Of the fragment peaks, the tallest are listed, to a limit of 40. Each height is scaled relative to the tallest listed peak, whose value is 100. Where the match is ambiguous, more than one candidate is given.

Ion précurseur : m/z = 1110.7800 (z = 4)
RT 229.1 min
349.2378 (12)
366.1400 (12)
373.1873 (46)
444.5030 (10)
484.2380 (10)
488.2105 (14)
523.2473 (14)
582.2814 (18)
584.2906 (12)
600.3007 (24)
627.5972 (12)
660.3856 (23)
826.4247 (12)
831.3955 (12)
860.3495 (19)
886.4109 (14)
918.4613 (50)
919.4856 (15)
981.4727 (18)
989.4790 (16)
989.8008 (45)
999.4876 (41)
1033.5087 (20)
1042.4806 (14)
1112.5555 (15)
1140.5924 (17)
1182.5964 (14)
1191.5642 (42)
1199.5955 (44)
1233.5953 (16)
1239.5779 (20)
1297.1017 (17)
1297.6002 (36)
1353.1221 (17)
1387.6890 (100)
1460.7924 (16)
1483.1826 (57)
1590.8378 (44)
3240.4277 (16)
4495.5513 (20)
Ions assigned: 373.19 is PFQ internal; 582.28 is b6-H2O; 600.30 is b6; 660.39 is y5; 886.41 is y15^2; 918.46 is y7; 999.49 is y17^2; 1033.51 is y8; 1112.56 is b11-H2O; 1191.56 is y10; 1199.60 is b12-H2O; 1239.58 is y21^2; 1297.10 is y22^2; 1297.60 is y22^2 iso1; 1387.69 is y12; 1483.18 is y25^2
Suggested sequence: TGQEALSQTTISWAPFQDTSEYIISC[Carbamidomethyl]HPVGTDEEPLQFR isolated at M+1, 90%
Modifications: carbamidomethylation on C26
Chemical formula: C195H292N50O67S
Theoretical neutral mass: 4438.0700 Da
Share of listed intensity explained: 58%
Bonds covered: 11 of 38
Source protein: Fibronectin (FN1, P02751)
Organism: Homo sapiens
Residues the ladder does not order: T1-L6, S7-A14, P15-Q17, T19-Y22, S25-H27, P28-V29, G30-T31, P35-R39

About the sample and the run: The biological source of the sample is Homo sapiens. Sample conditions: material: colon mucosa biopsy (sigmoid); clinical group: healthy control; method: nanoLC C18, Q Exactive Plus, positive DDA, label-free. The spectra were recorded with HCD fragmentation.